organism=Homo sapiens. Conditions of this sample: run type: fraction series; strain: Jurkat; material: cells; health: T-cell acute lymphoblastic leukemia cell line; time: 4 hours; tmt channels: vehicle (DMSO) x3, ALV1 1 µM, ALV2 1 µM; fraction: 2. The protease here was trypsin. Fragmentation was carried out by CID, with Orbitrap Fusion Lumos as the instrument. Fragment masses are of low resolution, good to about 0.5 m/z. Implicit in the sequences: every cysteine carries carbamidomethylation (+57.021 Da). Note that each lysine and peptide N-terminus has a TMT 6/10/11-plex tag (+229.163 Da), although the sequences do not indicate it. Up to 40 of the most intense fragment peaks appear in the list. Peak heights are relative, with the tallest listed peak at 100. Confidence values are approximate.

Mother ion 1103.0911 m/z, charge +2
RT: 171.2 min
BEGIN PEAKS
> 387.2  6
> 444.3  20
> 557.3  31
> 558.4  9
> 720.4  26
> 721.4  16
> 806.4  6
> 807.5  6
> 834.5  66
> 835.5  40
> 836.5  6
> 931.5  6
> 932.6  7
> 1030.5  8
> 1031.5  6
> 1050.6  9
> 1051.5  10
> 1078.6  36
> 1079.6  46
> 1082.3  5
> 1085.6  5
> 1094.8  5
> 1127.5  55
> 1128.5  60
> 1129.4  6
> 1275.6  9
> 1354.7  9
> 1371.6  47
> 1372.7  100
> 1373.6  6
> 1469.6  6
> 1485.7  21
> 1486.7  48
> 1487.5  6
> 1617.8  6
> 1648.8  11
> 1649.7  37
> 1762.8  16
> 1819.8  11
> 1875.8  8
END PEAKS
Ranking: {"TLLYNPFPPTNESDVIR": 0.99}
Modifications: only the fixed ones
Molecular formula: C98[13C]4H158N23[15N]O30
Calculated monoisotopic mass: 2204.1680 Da
Error: -0.2 ppm
Intensity explained: 52%
Backbone bonds with an ion: 8 of 16
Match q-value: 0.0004
Protein: U3 small nucleolar RNA-associated protein 4 homolog (UTP4, Q969X6)
Position in protein: 618-634
Neutral mass: 2204.168 Da
Stretches of unproven order: T1-L2, P9-D14, V15-R17
Peaks accounted for: 834.5 = b5 | 1127.5 = y10 | 1371.6 = y12 | 835.5 = b5 M+1 | 1078.6 = b7 | 557.3 = b3 | 720.4 = b4 | 1485.7 = y13 | 444.3 = b2 | 721.4 = b4 M+1 | 1648.8 = y14 | 1354.7 = y12-17 | 1050.6 = a7 | 558.4 = b3 M+1 | 1030.5 = y9 | 931.5 = b6 | 806.4 = a5 | 1031.5 = y9 M+1 | 387.2 = y3 | 1469.6 = b11-18 | 1094.8 = prec-17(2+)